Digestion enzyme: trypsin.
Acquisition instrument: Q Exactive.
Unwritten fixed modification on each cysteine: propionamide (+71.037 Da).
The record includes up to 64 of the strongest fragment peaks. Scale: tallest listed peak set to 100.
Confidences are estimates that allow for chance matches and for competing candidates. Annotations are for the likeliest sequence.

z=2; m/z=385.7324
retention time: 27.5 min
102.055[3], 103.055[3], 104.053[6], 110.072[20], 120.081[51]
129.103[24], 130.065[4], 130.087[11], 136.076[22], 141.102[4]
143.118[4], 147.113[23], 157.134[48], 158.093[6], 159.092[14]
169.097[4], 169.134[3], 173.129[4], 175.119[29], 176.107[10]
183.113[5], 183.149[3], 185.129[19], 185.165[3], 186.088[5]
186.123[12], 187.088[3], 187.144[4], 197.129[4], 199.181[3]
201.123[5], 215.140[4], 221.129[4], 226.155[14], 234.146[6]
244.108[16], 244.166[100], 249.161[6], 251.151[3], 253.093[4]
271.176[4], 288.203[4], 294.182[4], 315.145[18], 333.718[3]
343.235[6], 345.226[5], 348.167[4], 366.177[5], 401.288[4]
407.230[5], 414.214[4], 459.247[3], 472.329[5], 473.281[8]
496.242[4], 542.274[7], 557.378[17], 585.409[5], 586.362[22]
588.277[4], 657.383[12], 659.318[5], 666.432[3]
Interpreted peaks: 147.113 [y1]; 244.166 [y2]; 343.235 [y3]; 185.129 [b2]; 129.103 [y1-H2O]; 130.087 [y1-NH3]; 226.155 [y2-H2O]; 157.134 [a2]; 315.145 [int(AGW)]; 414.214 [int(AGWV)]; 159.092 [imm. W]
Top candidate: LAGWVPK (fairly confident)
Mods: none
Elemental formula: C38H59N9O8
Cleavages seen: 4 of 6
Precursor neutral mass: 769.450 Da
Residues whose order the peaks leave open: L1-A2, G3-W4